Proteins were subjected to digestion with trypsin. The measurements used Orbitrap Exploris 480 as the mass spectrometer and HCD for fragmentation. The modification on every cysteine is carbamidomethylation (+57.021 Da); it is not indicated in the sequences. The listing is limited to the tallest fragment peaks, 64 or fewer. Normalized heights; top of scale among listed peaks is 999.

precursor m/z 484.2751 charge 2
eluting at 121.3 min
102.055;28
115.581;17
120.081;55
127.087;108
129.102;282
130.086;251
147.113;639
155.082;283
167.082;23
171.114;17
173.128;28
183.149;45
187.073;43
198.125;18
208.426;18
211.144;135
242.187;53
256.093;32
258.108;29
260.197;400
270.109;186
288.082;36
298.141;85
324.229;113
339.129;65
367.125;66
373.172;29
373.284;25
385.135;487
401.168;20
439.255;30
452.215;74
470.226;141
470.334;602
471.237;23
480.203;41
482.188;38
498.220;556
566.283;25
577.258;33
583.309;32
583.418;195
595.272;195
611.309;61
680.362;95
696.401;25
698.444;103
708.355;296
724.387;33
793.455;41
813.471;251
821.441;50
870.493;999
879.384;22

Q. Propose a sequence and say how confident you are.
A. PGDDIPIIK
Probability correct: 99%

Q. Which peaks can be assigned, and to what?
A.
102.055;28 unassigned
115.581;17 unassigned
120.081;55 unassigned
127.087;108 a2
129.102;282 y1-H2O
130.086;251 y1-NH3
147.113;639 y1
155.082;283 b2
167.082;23 unassigned
171.114;17 unassigned
173.128;28 unassigned
183.149;45 internal-IP-CO
187.073;43 unassigned
198.125;18 unassigned
208.426;18 unassigned
211.144;135 internal-IP
242.187;53 y2-H2O
256.093;32 unassigned
258.108;29 unassigned
260.197;400 y2
270.109;186 b3
288.082;36 internal-GDD
298.141;85 unassigned
324.229;113 internal-IPI
339.129;65 unassigned
367.125;66 b4-H2O
373.172;29 unassigned
373.284;25 y3
385.135;487 b4
401.168;20 internal-GDDI
439.255;30 internal-DIPI
452.215;74 unassigned
470.226;141 a5
470.334;602 y4
471.237;23 unassigned
480.203;41 unassigned
482.188;38 unassigned
498.220;556 b5
566.283;25 unassigned
577.258;33 b6-H2O
583.309;32 unassigned
583.418;195 y5
595.272;195 b6
611.309;61 unassigned
680.362;95 a7
696.401;25 unassigned
698.444;103 y6
708.355;296 b7
724.387;33 unassigned
793.455;41 unassigned
813.471;251 y7
821.441;50 b8
870.493;999 y8
879.384;22 unassigned